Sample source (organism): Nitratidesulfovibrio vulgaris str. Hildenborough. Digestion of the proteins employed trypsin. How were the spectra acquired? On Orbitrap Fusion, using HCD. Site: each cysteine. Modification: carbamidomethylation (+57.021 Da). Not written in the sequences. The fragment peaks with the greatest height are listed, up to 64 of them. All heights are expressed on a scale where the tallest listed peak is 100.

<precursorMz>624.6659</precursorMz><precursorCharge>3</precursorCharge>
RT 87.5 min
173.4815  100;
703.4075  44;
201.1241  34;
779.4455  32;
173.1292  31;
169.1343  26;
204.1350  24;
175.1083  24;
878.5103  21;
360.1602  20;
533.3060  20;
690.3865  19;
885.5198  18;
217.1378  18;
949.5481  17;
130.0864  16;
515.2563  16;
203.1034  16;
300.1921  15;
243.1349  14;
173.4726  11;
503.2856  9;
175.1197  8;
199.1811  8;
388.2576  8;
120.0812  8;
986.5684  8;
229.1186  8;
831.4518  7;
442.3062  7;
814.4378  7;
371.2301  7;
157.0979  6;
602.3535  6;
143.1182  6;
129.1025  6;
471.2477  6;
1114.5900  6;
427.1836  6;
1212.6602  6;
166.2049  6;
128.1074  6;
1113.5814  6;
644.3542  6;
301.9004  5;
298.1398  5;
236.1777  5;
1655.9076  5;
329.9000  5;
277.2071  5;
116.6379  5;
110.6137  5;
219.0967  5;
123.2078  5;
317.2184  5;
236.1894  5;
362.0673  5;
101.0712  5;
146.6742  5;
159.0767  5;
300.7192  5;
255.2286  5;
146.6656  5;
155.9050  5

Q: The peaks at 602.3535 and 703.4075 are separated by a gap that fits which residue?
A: gap=101.0540; residue=threonine (T); residue mass=101.0477

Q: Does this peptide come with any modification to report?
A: No, none.

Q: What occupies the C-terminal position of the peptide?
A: K, that is, lysine.

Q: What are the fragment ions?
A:
204.14,y2
317.22,y3
388.26,y4
503.29,y5
602.35,y6
703.41,y7
831.45,y8
814.44,y15^2+
360.16,b3
129.10,y1-18
130.09,y1-17
300.19,y3-17
371.23,y4-17
217.14,a2
471.25,int. DILE
101.07,immonium Q

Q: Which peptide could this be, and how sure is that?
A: LMDILEPTQQTVDALGK (0.99)

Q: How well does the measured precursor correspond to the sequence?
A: A theoretical m/z of 624.6643 puts the error at +2.6 ppm.

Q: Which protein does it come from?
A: Small ribosomal subunit protein uS10 (rpsJ, Q72CI1), residues 76 to 92.

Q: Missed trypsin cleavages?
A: None were missed.

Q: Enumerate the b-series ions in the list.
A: b3.